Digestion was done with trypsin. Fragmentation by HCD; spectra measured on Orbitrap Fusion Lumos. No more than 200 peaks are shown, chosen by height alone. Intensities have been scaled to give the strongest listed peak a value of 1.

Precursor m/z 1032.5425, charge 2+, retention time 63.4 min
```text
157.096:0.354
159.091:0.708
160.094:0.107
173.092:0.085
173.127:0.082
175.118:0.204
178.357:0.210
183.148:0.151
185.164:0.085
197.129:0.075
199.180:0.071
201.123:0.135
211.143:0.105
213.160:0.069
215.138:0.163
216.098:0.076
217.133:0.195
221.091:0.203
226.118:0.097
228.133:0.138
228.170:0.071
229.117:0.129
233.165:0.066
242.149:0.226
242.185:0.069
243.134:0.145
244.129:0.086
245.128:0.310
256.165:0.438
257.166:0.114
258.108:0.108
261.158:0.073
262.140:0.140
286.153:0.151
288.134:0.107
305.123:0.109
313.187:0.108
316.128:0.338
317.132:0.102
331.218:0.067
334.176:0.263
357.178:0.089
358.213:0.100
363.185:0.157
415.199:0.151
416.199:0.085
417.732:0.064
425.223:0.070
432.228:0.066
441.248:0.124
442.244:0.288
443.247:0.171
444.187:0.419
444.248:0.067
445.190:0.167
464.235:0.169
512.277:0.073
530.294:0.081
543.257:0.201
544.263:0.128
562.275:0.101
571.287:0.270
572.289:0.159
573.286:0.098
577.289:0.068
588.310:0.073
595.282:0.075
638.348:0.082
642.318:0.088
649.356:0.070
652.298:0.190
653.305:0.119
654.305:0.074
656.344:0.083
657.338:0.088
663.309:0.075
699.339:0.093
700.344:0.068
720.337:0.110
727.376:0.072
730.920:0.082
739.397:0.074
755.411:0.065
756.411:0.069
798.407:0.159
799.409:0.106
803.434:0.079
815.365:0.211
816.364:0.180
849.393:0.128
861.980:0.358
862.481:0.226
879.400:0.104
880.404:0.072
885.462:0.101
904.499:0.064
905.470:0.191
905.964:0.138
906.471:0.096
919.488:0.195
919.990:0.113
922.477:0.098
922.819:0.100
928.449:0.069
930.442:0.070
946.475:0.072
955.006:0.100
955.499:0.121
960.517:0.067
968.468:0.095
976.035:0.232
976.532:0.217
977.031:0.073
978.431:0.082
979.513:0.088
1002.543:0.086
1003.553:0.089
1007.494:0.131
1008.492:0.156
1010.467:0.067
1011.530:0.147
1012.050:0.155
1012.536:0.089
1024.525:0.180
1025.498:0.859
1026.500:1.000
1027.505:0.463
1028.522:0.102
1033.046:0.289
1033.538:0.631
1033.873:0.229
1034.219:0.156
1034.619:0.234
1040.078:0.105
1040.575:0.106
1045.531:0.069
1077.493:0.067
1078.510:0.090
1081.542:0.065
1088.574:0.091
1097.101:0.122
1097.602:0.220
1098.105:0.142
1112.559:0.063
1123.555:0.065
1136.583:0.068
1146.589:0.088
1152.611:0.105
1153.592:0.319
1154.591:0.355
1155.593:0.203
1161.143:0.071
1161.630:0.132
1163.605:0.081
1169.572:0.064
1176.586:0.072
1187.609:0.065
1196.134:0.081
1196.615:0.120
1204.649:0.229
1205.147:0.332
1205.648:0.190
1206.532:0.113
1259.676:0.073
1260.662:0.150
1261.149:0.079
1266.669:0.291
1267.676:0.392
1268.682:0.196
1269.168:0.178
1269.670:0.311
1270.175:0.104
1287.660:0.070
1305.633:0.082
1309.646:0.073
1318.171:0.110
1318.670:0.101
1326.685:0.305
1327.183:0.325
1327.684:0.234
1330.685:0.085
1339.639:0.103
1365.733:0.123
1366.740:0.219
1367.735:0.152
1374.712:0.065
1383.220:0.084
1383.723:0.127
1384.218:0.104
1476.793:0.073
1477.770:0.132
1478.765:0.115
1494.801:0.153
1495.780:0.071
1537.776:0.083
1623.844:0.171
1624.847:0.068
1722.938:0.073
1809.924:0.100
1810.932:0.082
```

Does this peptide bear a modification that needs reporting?
Yes, this peptide carries carbamylation on the N-terminus.

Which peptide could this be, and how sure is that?
1) (carb)-LVWEQVLKPLYGMTTDK | probable

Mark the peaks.
b1	157.10
immonium W	159.09
immonium W iso1	160.09
a2	228.17
y2-H2O	244.13
b2	256.17
b2 iso1	257.17
y2	262.14
int(LYG)	334.18
int(EQV)	357.18
y3	363.19
int(VWE)	415.20
int(VWE) iso1	416.20
b3	442.24
b3 iso1	443.25
int(WEQ)	444.19
b3 iso2	444.25
int(WEQ) iso1	445.19
y4	464.24
int(VWEQ)	543.26
int(VWEQ) iso1	544.26
b4	571.29
b4 iso1	572.29
y10++	577.29
y5	595.28
y6	652.30
y6 iso1	653.31
y6 iso2	654.31
b5	699.34
b5 iso1	700.34
b6	798.41
b6 iso1	799.41
y7	815.37
y7 iso1	816.36
y8	928.45
y9-H2O	1007.49
y9-H2O iso1	1008.49
y9	1025.50
y9 iso1	1026.50
y9 iso2	1027.51
y10-NH3	1136.58
y10	1153.59
y10 iso1	1154.59
y10 iso2	1155.59
y11	1266.67
y11 iso1	1267.68
y11 iso2	1268.68
y12	1365.73
y13-NH3	1476.79

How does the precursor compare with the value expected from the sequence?
The mass error is -2.8 ppm, as the calculated m/z is 1032.5454.